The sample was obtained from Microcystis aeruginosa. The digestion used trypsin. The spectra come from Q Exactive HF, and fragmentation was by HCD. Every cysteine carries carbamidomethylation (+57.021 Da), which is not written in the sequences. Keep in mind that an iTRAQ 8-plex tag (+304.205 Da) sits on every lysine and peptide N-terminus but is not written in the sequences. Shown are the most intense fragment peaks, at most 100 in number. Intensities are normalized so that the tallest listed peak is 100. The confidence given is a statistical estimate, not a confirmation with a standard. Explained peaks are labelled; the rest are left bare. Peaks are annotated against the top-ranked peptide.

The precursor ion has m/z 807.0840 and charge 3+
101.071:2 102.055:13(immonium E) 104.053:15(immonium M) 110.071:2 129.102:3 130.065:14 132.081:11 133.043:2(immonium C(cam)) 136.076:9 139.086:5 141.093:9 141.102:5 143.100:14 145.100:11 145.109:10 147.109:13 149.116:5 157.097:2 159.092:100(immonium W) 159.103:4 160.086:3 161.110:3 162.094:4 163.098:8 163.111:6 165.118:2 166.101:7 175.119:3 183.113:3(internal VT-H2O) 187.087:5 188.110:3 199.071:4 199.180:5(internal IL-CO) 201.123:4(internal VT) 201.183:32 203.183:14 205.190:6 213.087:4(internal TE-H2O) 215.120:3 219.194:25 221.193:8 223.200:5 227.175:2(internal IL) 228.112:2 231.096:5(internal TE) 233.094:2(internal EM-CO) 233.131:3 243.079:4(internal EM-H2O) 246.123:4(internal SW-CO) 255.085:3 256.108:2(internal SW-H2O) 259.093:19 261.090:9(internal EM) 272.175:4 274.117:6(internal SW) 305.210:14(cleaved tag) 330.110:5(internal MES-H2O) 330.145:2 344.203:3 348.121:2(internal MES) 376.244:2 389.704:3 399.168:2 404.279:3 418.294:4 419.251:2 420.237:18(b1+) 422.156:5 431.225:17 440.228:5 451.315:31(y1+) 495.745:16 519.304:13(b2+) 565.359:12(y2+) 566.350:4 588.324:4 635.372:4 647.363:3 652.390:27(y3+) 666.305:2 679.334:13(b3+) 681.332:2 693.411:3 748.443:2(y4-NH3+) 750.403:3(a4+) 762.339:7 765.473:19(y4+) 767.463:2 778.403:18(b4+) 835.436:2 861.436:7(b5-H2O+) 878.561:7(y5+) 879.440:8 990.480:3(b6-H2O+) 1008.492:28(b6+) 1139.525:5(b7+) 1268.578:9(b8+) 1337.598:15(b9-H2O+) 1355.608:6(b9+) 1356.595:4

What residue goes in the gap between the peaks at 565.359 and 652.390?
For a gap of 87.031, the match is serine (S), with residue mass 87.032.

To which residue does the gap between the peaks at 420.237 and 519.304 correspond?
Gap: 99.067 | Match: valine (V) | Residue mass: 99.068

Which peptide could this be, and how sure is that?
DVCVTEMESWILSNK
Estimated confidence: 0.99

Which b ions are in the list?
b1, b2, b3, b4, b6, b7, b8 and b9.

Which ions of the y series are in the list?
y1, y2, y3, y4 and y5.

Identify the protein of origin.
Isocitrate dehydrogenase [NADP] (icd, B0JL76), residues 265 to 279.

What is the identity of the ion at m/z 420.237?
The annotation at m/z 420.237 is b1+, which stands for the first residue (D), charge 1+.